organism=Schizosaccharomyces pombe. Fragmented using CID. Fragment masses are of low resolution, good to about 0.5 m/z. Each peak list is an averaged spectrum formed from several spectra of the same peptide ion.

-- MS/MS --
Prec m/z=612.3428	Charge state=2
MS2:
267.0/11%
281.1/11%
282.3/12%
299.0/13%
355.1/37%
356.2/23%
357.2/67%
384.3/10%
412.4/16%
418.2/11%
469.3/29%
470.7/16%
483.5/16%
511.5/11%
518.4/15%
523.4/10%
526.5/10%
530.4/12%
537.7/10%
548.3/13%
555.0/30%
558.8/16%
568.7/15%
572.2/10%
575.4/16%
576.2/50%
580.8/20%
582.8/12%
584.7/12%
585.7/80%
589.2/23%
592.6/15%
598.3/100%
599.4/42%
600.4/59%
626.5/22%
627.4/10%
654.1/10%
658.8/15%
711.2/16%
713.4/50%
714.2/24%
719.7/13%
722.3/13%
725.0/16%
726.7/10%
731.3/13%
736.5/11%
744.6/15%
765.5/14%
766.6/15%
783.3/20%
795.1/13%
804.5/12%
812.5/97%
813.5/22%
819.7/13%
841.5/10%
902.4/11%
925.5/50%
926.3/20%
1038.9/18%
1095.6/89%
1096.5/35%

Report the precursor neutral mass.
Result 1222.671 Da; calc: (m/z − 1.00728) × 2.

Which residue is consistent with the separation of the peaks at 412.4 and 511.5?
Spacing 99.1 -> valine (V), residue mass 99.1.

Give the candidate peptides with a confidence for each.
  KGLIVDEFFR	99%

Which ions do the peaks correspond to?
b3-NH3 = 282.3, y5++ = 357.2, a4 = 384.3, b4 = 412.4, y3 = 469.3, b5 = 511.5, y9++ = 548.3, y4 = 598.3, y4 isotope = 599.4, b6 = 626.5, b6 isotope = 627.4, y5 = 713.4, y6 = 812.5, y6 isotope = 813.5, y7 = 925.5, y9 = 1095.6, y9 isotope = 1096.5

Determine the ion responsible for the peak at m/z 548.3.
m/z 548.3: y9++, the last 9 residues (GLIVDEFFR), charge 2+.

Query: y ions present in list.
y3, y4, y5, y6, y7 and y9.

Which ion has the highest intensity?
Peak at m/z 598.3, assigned y4: the last 4 residues (EFFR), charge 1+.

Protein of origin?
Probable NADH-ubiquinone oxidoreductase C947.15c, mitochondrial (SPBC947.15c, O43090), residues 388 to 397.